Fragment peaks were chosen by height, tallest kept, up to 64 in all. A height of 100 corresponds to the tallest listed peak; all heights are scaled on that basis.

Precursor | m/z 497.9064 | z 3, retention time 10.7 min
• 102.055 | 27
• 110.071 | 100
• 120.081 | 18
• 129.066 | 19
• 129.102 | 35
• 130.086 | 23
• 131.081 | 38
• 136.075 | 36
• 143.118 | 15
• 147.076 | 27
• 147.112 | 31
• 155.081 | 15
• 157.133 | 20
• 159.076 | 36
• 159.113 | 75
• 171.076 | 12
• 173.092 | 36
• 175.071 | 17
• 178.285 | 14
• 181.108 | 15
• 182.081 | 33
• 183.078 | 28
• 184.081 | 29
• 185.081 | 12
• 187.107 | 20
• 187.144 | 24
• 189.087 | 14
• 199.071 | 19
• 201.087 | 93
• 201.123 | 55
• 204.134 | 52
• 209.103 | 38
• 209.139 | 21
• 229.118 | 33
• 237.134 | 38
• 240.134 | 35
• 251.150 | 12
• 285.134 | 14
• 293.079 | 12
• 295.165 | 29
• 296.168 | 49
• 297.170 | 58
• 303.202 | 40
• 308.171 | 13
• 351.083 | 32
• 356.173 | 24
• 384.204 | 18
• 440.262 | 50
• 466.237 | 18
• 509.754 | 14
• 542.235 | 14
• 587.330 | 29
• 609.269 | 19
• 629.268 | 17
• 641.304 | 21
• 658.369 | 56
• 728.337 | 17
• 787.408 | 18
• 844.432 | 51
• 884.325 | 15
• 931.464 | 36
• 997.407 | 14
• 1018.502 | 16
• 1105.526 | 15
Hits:
#1 ASVESSSGEAFHVGK - confident, 99%
Monoisotopic mass: 1490.7001 Da
Explained intensity: 44%
Backbone bonds with an ion: 12 of 14
From protein: Alpha-2-HS-glycoprotein (AHSG, P12763)
Organism: Bos taurus
Fragment ions:
102.055  imm. E
110.071  imm. H
120.081  imm. F
129.102  y1-H2O
130.086  y1-NH3
131.081  a2
147.112  y1
159.076  b2
187.107  y2-NH3
204.134  y2
240.134  b3-H2O
303.202  y3
356.173  internal AFH
384.204  internal FHV
440.262  y4
466.237  y9++
509.754  y10++
587.330  y5
609.269  y12-NH3++
658.369  y6
787.408  y7
844.432  y8
931.464  y9
1018.502  y10
1105.526  y11

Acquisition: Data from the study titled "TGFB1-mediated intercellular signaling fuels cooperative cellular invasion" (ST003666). The specimen is from Homo sapiens. Conditions of this sample: material: conditioned medium; strain: follower subpopulation. Proteins were subjected to digestion with trypsin. Fragmentation was carried out by HCD, with Thermo Orbitrap Fusion Lumos Tribrid as the instrument.